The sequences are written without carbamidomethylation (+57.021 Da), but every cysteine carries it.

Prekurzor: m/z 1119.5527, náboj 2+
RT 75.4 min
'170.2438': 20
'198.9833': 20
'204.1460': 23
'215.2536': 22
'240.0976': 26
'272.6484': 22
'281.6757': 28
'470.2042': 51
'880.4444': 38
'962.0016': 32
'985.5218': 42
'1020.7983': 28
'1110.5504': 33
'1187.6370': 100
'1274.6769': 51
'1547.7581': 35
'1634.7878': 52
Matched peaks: y8 = 880.44, y11 +PPL = 1187.64, y15 = 1547.76, y16 +S = 1634.79, b2-NH3 = 240.10, prec-H2O^2+ = 1110.55
Best match: QQFTVSSGESPPLSAGNIYQK [0.90]
Formula: C98H152N26O34
Calculated monoisotopic mass: 2237.0964 Da
Intensity explained: 46%
Organism: Homo sapiens
Observed mass: 2237.091 Da
Residues whose order the peaks leave open: Q1-V5, S7-S10, P11-L13, S14-K21

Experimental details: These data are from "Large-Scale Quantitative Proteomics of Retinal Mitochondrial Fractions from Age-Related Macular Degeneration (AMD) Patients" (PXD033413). Taxonomy: Homo sapiens. Experimental condition: material: retinal pigment epithelium, organelle-enriched fraction; clinical group: no AMD (Minnesota Grading System stage 1). Enzyme used for proteolysis: trypsin. These spectra were measured on Orbitrap Fusion Lumos.